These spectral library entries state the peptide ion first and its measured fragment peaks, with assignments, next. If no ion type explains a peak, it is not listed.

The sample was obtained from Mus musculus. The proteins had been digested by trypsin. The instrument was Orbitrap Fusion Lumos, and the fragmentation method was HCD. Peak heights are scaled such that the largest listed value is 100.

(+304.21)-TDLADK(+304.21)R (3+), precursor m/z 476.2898
158.093 3 y1-NH3
175.119 18 y1
295.701 2 y2-NH3++
304.215 100 y2++
406.263 4 b1
453.789 23 y5++
521.291 39 b2
590.397 3 y2-NH3
607.424 6 y2
634.370 17 b3
705.416 7 b4
776.467 2 y4-NH3
820.440 35 b5
Reliability: high

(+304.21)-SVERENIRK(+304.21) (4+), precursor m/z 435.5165
102.055 17 imm E
112.087 13 imm R-NH3
305.215 100 intact tag
373.903 13 y6+++
388.734 13 b4++
392.247 88 b1
451.321 58 y1
482.297 21 y5++
491.316 37 b2
510.276 54 b6++
551.839 23 y6-NH3++
590.396 18 y2-NH3
616.359 37 y7-NH3++
620.360 20 b3
665.893 13 y8-NH3++
Reliability: high

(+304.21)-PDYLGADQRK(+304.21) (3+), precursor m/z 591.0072
136.076 5 imm Y
305.215 22 intact tag
368.244 100 y3++
451.320 23 y1
517.295 31 b2
627.860 23 y8++
680.358 20 b3
735.484 10 y3
793.444 10 b4
833.487 12 y4-NH3
850.465 7 b5
921.502 5 b6
978.566 10 y6
1036.529 40 b7
1091.656 5 y7
Reliability: high